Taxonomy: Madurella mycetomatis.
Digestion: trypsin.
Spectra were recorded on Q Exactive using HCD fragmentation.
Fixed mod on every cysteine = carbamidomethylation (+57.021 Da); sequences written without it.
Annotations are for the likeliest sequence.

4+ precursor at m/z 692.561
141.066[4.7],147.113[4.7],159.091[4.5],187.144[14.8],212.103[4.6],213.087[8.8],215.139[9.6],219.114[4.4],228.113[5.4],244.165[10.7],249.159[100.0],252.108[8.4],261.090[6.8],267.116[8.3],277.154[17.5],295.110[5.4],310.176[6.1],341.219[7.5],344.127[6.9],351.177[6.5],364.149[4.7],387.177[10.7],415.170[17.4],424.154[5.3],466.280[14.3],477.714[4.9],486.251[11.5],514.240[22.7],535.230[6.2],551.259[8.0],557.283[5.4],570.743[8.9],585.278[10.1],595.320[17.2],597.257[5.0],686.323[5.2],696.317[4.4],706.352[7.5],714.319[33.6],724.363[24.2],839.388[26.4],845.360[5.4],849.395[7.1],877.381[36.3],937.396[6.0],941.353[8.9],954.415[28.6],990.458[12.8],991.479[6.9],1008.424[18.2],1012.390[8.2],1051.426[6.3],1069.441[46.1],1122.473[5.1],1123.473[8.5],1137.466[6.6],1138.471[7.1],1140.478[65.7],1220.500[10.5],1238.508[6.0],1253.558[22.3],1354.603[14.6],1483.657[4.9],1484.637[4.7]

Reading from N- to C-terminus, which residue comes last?
K, that is, lysine.

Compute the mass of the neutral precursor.
2766.215 Da, found by subtracting 1.00728 from the m/z and multiplying the difference by 4.

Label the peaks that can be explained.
[(147.113, "y1 +K"), (310.176, "y2 +Y"), (466.280, "y3 +R"), (595.320, "y4 +E"), (724.363, "y5 +E"), (839.388, "y6 +D"), (954.415, "y7 +D"), (477.714, "y7²⁺"), (1069.441, "y8 +D"), (535.230, "y8²⁺"), (1140.478, "y9 +A"), (570.743, "y9²⁺"), (1253.558, "y10 +L"), (1354.603, "y11 +T"), (1483.657, "y12 +E"), (277.154, "b2 +YI"), (990.458, "b9"), (706.352, "y5-H2O"), (937.396, "y7-NH3"), (1051.426, "y8-H2O"), (1122.473, "y9-H2O"), (249.159, "a2"), (187.144, "internal TL-CO"), (215.139, "internal TL"), (252.108, "internal GGH"), (261.090, "internal ME"), (267.116, "internal YM-CO"), (295.110, "internal YM"), (351.177, "internal GGHV"), (364.149, "internal AEY"), (415.170, "internal YGGH"), (424.154, "internal EYM")]

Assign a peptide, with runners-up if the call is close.
YIYGGHVAEYMETLADDDEERYK - very high